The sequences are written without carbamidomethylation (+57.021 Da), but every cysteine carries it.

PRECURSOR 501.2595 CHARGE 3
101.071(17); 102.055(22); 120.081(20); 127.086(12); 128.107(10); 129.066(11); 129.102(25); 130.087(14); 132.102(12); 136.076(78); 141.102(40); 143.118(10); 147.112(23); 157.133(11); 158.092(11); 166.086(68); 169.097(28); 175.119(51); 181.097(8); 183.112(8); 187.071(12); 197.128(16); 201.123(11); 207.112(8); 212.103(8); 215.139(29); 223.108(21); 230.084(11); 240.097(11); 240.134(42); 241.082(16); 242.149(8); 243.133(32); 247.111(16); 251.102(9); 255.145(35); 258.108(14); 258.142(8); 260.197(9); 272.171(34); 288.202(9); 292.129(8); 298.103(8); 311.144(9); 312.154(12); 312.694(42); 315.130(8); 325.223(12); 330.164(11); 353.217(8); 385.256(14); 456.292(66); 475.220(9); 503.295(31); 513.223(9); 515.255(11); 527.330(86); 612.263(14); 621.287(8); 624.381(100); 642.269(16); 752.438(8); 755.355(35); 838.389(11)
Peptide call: IESYQEGAPAAIPR
Confidence in the match: secure
Mods: none; Formula: C66H104N18O22; Calculated mass: 1500.7573 Da; Share of listed intensity explained: 64%; Bond coverage: 10 of 13; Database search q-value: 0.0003; Protein: Carbonic anhydrase (CA, Q945G8); Location: 226-239; Species: Phaeodactylum tricornutum; Measured neutral mass: 1500.757 Da
Fragment matches:
101.071(17) Imm-Q; 102.055(22) Imm-E; 120.081(20) unassigned; 127.086(12) unassigned; 128.107(10) unassigned; 129.066(11) int(GA); 129.102(25) unassigned; 130.087(14) unassigned; 132.102(12) unassigned; 136.076(78) Imm-Y; 141.102(40) int(AP-CO); 143.118(10) unassigned; 147.112(23) unassigned; 157.133(11) unassigned; 158.092(11) y1-NH3; 166.086(68) unassigned; 169.097(28) int(AP); 175.119(51) y1; 181.097(8) unassigned; 183.112(8) unassigned; 187.071(12) int(EG); 197.128(16) unassigned; 201.123(11) unassigned; 207.112(8) unassigned; 212.103(8) unassigned; 215.139(29) a2; 223.108(21) int(SY-CO); 230.084(11) unassigned; 240.097(11) int(QE-H2O); 240.134(42) int(APA); 241.082(16) unassigned; 242.149(8) unassigned; 243.133(32) b2; 247.111(16) unassigned; 251.102(9) int(SY); 255.145(35) y2-NH3; 258.108(14) int(QE); 258.142(8) unassigned; 260.197(9) unassigned; 272.171(34) y2; 288.202(9) unassigned; 292.129(8) int(YQ); 298.103(8) unassigned; 311.144(9) unassigned; 312.154(12) b3-H2O; 312.694(42) y6++; 315.130(8) int(QEG); 325.223(12) unassigned; 330.164(11) b3; 353.217(8) int(PAAI); 385.256(14) y3; 456.292(66) y4; 475.220(9) b4-H2O; 503.295(31) unassigned; 513.223(9) unassigned; 515.255(11) unassigned; 527.330(86) y5; 612.263(14) unassigned; 621.287(8) b5; 624.381(100) y6; 642.269(16) unassigned; 752.438(8) y8; 755.355(35) unassigned; 838.389(11) unassigned

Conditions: The origin of the sample is Phaeodactylum tricornutum. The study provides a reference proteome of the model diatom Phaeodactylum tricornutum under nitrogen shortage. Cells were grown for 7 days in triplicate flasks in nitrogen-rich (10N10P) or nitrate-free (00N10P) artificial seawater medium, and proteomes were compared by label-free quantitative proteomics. The sample: strain: Pt1 CCMP2561; material: cells; time: 7 days. Enzyme used for proteolysis: trypsin. MS2 spectra: HCD, acquired on Q Exactive HF.